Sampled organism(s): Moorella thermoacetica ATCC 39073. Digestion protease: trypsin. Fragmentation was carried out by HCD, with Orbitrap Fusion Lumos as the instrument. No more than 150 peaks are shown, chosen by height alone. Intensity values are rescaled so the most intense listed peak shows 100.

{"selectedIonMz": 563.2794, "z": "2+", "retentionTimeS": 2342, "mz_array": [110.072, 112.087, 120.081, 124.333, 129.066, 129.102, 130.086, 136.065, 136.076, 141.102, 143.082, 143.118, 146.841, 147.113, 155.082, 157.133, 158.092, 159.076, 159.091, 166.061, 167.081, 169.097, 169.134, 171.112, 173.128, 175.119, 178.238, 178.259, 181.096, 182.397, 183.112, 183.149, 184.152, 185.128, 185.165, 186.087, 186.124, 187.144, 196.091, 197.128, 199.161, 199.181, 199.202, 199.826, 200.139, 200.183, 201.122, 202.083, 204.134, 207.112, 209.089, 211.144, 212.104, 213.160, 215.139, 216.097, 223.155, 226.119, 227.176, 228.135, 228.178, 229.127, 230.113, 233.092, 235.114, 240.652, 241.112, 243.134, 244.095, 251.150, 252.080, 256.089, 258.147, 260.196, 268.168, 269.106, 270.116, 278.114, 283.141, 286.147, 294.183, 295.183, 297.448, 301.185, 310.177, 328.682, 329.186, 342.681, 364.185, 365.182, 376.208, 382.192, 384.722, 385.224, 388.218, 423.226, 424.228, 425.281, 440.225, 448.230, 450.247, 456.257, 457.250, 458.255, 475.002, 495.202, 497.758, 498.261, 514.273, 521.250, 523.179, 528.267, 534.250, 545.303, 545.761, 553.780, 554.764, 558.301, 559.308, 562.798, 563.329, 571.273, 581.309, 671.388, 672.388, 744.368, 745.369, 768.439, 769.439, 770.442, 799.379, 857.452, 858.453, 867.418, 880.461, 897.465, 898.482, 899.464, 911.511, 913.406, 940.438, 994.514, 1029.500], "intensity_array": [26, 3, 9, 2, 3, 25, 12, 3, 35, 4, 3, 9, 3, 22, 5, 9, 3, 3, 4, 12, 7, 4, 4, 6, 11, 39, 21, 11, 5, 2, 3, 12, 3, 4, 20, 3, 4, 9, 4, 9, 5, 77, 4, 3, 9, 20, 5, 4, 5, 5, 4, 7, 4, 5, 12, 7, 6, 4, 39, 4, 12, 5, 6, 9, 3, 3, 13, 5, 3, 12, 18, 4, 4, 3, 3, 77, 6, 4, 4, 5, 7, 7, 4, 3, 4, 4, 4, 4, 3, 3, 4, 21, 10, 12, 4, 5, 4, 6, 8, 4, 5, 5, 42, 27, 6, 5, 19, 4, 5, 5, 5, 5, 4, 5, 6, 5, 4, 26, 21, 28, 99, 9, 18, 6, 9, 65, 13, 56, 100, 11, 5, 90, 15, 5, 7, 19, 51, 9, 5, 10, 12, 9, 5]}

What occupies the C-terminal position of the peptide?
R (arginine).

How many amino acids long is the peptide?
Residues: 9.

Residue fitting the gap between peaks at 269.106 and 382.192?
Spacing 113.086 -> leucine or isoleucine (L/I), residue mass 113.084.

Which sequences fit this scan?
MHLYSTFAR
Confidence: 99%

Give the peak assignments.
175.119 = y1 | 581.309 = y5 | 744.368 = y6 | 857.452 = y7 | 994.514 = y8 | 497.758 = y8 2+ | 269.106 = b2 | 382.192 = b3 | 158.092 = y1-NH3 | 229.127 = y2-NH3 | 364.185 = b3-H2O | 241.112 = a2 | 554.764 = precursor-NH3 2+ | 110.072 = imm. H | 112.087 = imm. R-NH3 | 120.081 = imm. F | 136.076 = imm. Y | 498.261 = y8 2+ 13C | 745.369 = y6 13C | 858.453 = y7 13C

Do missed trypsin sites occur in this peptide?
No missed cleavages.